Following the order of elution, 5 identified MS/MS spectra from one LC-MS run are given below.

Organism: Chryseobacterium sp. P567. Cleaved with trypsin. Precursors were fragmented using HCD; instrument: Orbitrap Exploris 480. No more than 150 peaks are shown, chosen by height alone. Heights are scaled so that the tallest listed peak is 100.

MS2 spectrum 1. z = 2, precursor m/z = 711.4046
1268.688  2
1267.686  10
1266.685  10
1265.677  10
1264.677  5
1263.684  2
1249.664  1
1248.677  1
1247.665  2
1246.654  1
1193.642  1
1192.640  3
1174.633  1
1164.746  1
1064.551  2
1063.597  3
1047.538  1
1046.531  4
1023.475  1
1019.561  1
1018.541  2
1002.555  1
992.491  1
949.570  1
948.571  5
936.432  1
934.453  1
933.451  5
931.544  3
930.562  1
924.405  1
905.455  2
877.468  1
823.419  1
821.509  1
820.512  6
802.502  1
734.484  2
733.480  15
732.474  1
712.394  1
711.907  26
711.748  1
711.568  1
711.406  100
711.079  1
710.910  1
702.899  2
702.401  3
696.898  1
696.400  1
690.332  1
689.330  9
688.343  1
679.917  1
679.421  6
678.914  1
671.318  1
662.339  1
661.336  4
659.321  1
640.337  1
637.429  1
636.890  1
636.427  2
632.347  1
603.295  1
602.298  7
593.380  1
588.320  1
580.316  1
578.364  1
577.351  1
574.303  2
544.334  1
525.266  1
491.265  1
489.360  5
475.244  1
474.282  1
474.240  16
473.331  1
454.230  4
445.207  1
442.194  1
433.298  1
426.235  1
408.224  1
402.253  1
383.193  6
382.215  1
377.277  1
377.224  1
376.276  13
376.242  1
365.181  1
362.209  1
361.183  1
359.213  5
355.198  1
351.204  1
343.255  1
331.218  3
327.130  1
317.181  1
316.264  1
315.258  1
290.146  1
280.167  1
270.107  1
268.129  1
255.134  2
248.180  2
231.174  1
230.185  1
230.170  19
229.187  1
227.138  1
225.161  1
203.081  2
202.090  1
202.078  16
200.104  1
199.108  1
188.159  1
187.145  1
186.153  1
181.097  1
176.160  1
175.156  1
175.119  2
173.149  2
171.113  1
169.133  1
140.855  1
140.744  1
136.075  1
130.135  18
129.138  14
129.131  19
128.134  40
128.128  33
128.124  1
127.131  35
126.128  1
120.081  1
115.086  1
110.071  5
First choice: [TMT6plex]-EDQSPFLK[TMT6plex]
How sure: very strong, 99%
Molecular formula: C59[13C]8H106N12[15N]2O19 | Share of listed intensity explained: 75% | Measured neutral mass: 1420.795 Da
Annotation:
imm(F) 120.081
reporter ion 126.128
reporter ion 127.131
reporter ion 128.124
reporter ion 128.128
reporter ion 128.134
reporter ion 129.131
reporter ion 129.138
reporter ion 130.135
cleaved tag 230.170
cleaved tag 13C 231.174
a1 331.218
b1 359.213
y1 376.276
y1 13C 377.277
b2 474.240
b2 13C 475.244
y2 489.360
a3 574.303
b3 602.298
y3 636.427
y3 13C 637.429
a4 661.336
a4 13C 662.339
b4-H2O 671.318
b4 689.330
b4 13C 690.332
precursor-H2O^2+ 702.401
precursor-H2O^2+ 13C 702.899
precursor^2+ 711.406
precursor^2+ 13C 711.907
y4 733.480
y4 13C 734.484
y5-H2O 802.502
y5 820.512
y5 13C 821.509
a6 905.455
y6-H2O 930.562
y6-NH3 931.544
b6 933.451
b6 13C 934.453
y6 948.571
y6 13C 949.570
a7 1018.541
b7 1046.531
b7 13C 1047.538
y7 1063.597

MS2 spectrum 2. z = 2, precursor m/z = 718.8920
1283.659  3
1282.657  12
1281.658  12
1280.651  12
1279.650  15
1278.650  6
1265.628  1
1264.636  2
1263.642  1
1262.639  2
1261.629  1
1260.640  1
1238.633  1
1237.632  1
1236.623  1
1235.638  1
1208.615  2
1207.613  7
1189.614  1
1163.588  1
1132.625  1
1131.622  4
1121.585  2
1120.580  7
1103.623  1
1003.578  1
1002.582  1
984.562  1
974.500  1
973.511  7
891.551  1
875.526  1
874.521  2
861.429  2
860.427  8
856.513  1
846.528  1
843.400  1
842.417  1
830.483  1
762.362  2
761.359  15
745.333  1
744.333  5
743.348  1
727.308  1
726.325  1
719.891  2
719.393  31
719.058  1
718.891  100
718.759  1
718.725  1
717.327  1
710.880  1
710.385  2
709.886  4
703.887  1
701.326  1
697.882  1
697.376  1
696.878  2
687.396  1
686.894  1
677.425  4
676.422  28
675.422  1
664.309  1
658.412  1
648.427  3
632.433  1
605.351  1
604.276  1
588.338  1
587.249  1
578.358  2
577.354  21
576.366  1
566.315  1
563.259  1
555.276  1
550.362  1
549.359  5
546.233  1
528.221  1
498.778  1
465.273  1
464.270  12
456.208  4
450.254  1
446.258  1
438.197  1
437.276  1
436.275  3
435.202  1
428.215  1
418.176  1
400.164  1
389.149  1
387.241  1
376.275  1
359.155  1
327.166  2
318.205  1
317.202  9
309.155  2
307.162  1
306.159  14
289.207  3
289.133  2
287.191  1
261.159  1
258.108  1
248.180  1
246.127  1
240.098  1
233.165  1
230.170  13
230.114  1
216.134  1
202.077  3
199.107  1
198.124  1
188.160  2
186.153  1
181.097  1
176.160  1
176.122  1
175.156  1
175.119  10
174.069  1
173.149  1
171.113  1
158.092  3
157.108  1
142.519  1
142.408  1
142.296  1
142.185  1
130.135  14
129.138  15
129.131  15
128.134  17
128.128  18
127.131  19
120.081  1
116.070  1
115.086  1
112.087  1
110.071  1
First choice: [TMT6plex]-SFIVPTQEMR
How sure: very strong, 99%
Molecular formula: C61[13C]4H106N15[15N]O18S | Share of listed intensity explained: 80% | Measured neutral mass: 1435.769 Da
Annotation:
imm(R-NH3) 112.087
imm(F) 120.081
reporter ion 127.131
reporter ion 128.128
reporter ion 128.134
reporter ion 129.131
reporter ion 129.138
reporter ion 130.135
y1-H2O 157.108
y1-NH3 158.092
int. PT-CO 171.113
y1 175.119
y1 13C 176.122
int. PT-H2O 181.097
int. PT 199.107
int. TQ 230.114
cleaved tag 230.170
int. FI-CO 233.165
int. QE-H2O 240.098
int. QE 258.108
int. FI 261.159
y2-NH3 289.133
a1 289.207
y2 306.159
y2 13C 307.162
int. PTQ-H2O 309.155
b1 317.202
b1 13C 318.205
int. PTQ 327.166
int. TQE 359.155
int. QEM 389.149
y3-NH3 418.176
y3 435.202
a2 436.275
a2 13C 437.276
b2-H2O 446.258
int. PTQE 456.208
b2 464.270
b2 13C 465.273
y4-NH3 546.233
a3 549.359
a3 13C 550.362
y4 563.259
b3 577.354
b3 13C 578.358
int. PTQEM 587.249
a4 648.427
b4-H2O 658.412
y5 664.309
b4 676.422
b4 13C 677.425
precursor-H2O^2+ 709.886
precursor-H2O^2+ 13C 710.385
precursor-H2O^2+ 13C2 710.880
precursor^2+ 718.891
precursor^2+ 13C 719.393
precursor^2+ 13C2 719.891
y6-H2O 743.348
y6-NH3 744.333
y6-NH3 13C 745.333
y6 761.359
y6 13C 762.362
y7-H2O 842.417
y7-NH3 843.400
a6 846.528
b6-H2O 856.513
y7 860.427
y7 13C 861.429
b6 874.521
b6 13C 875.526
y8 973.511
b7-H2O 984.562
b7 1002.582
b7 13C 1003.578
a8 1103.623
y9 1120.580
y9 13C 1121.585
b8 1131.622
b8 13C 1132.625

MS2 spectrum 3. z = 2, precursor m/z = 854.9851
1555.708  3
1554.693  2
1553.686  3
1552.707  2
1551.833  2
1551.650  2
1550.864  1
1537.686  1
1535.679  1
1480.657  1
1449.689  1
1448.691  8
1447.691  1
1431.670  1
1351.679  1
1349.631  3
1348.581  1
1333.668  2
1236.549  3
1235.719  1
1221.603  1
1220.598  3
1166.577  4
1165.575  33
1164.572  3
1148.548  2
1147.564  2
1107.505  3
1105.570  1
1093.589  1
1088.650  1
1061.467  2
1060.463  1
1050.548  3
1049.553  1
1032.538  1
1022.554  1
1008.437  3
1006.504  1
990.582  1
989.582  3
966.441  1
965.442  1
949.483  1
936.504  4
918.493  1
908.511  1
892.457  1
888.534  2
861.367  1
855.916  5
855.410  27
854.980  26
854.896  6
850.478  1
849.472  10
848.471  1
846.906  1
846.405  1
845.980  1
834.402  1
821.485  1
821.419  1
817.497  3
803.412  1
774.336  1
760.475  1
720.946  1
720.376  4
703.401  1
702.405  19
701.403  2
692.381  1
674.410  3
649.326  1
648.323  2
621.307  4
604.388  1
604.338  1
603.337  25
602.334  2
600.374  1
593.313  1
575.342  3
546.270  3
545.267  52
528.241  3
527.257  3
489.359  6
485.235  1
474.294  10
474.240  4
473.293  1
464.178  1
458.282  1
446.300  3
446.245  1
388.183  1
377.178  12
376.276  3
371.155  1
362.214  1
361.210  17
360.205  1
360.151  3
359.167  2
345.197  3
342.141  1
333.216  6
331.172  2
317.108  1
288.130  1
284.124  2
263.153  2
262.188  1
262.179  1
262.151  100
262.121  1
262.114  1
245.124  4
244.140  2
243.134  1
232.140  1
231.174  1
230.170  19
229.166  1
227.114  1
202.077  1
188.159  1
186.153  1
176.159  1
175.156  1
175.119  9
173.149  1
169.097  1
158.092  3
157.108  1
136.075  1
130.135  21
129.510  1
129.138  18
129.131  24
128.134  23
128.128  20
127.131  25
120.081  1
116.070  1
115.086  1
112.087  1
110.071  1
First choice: [TMT6plex]-DEFVTAGGVDLK[TMT6plex]
How sure: strong, 90%
Molecular formula: C71[13C]8H127N15[15N]2O24 | Share of listed intensity explained: 32% | Measured neutral mass: 1707.956 Da
Annotation:
imm(F) 120.081
reporter ion 127.131
reporter ion 128.128
reporter ion 128.134
reporter ion 129.131
reporter ion 129.138
reporter ion 130.135
cleaved tag 230.170
cleaved tag 13C 231.174
b1 345.197
y1 376.276
a2 446.245
b2 474.240
y2 489.359
a3 593.313
y3 604.388
b3 621.307
a4 692.381
b4 720.376
y5 760.475
b5-H2O 803.412
y6 817.497
b5 821.419
precursor-H2O^2+ 845.980
precursor^2+ 854.980
y7 888.534
b6 892.457
b7 949.483
y8 989.582
y8 13C 990.582
b8 1006.504
y9 1088.650
b9 1105.570
b10 1220.598
b10 13C 1221.603
y10 1235.719

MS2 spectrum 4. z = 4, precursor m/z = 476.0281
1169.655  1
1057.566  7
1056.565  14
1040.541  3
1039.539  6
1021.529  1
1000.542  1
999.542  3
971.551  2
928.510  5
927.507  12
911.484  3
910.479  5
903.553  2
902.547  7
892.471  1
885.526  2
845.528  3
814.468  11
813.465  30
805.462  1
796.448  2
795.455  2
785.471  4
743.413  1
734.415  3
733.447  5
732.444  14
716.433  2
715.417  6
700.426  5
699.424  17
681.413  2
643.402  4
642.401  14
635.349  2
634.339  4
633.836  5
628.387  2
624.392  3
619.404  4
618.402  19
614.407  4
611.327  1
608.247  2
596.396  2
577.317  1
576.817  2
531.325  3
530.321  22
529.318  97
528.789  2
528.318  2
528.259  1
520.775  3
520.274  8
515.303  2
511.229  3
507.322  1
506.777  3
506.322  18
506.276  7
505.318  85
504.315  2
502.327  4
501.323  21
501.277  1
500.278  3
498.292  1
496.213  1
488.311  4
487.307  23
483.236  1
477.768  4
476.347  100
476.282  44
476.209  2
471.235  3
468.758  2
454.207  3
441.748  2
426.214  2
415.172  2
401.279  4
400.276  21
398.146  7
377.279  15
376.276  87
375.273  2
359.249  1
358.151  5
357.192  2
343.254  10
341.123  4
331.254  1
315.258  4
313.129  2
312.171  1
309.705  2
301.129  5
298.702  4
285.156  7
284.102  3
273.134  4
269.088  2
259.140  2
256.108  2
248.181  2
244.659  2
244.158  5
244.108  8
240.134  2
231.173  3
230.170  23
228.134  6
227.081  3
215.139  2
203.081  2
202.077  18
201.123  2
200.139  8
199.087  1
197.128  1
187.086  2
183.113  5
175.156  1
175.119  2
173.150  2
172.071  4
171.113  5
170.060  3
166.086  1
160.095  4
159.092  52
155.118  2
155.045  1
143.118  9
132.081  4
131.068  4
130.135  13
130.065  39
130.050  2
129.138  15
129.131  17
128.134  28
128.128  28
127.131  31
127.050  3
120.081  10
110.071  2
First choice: [TMT6plex]-LGEIGNWGLNIEK[TMT6plex]
How sure: very strong, 99%
Molecular formula: C81[13C]8H143N19[15N]2O24 | Share of listed intensity explained: 69% | Measured neutral mass: 1900.083 Da
Annotation:
reporter ion 127.131
reporter ion 128.128
reporter ion 128.134
reporter ion 129.131
reporter ion 129.138
reporter ion 130.135
int. IG-CO 143.118
imm(W) 159.092
imm(W) 13C 160.095
int. IG 171.113
int. GN 172.071
int. LN-CO 200.139
int. LN 228.134
cleaved tag 230.170
cleaved tag 13C 231.173
int. WG 244.108
y2-H2O^2+ 244.158
y2-H2O^2+ 13C 244.659
int. NW-CO 273.134
int. IGN 285.156
int. NW 301.129
y3^2+ 309.705
a1 315.258
b1 343.254
int. WGL 357.192
int. GNW 358.151
y1-NH3 359.249
y1 376.276
y1 13C 377.279
b2 400.276
b2 13C 401.279
int. GNWG 415.172
int. IGNW 471.235
y2-H2O 487.307
y2-H2O 13C 488.311
a3 501.323
a3 13C 502.327
y2 505.318
y2 13C 506.322
y2 13C2 507.322
b3 529.318
b3 13C 530.321
b3 13C2 531.325
a4 614.407
y3 618.402
y3 13C 619.404
b4-H2O 624.392
b4 642.401
b4 13C 643.402
b5-H2O 681.413
b5 699.424
b5 13C 700.426
y4-NH3 715.417
y4 732.444
y4 13C 733.447
a6 785.471
b6-H2O 795.455
b6 813.465
b6 13C 814.468
y5 845.528
y6-NH3 885.526
y6 902.547
y6 13C 903.553
a7 971.551
b7 999.542
b7 13C 1000.542
b8-NH3 1039.539
b8-NH3 13C 1040.541
b8 1056.565
b8 13C 1057.566
b9 1169.655

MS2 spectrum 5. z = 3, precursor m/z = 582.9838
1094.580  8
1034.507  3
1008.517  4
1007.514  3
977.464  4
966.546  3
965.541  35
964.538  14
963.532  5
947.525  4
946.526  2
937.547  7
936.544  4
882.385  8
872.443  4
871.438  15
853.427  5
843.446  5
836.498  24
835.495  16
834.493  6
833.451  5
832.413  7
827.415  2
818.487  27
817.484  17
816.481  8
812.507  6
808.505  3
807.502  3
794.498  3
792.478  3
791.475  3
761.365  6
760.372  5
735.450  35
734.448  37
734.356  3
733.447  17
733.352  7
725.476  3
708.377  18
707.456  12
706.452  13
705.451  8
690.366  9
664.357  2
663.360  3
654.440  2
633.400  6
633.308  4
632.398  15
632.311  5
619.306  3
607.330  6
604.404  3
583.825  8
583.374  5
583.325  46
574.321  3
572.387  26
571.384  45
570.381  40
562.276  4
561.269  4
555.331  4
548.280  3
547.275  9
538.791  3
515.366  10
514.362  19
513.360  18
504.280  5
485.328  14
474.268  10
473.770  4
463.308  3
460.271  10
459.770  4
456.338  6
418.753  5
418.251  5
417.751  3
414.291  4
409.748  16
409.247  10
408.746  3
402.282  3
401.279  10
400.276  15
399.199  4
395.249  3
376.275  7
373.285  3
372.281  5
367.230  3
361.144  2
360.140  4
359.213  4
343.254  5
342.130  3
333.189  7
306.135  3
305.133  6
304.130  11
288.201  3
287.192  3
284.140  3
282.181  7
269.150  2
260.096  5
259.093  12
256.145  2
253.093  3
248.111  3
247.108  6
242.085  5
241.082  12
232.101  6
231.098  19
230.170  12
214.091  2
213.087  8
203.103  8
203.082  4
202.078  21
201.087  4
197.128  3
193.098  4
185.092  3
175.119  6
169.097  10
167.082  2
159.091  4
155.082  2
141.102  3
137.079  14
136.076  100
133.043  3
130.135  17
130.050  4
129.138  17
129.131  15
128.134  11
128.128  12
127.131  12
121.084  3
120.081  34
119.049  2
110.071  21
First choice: [TMT6plex]-IAAFPWVNDSELR
How sure: strong, 90%
Molecular formula: C78[13C]4H124N19[15N]O22 | Share of listed intensity explained: 16% | Measured neutral mass: 1745.930 Da
Annotation:
imm(F) 120.081
imm(F) 13C 121.084
reporter ion 127.131
reporter ion 128.128
reporter ion 128.134
reporter ion 129.131
reporter ion 129.138
reporter ion 130.135
imm(W) 159.091
y1 175.119
cleaved tag 230.170
y2 288.201
b1 343.254
b2 414.291
b3 485.328
y4 504.280
a4 604.404
y5 619.306
b4 632.398
b4 13C 633.400
y6 733.352
y6 13C 734.356
y7 832.413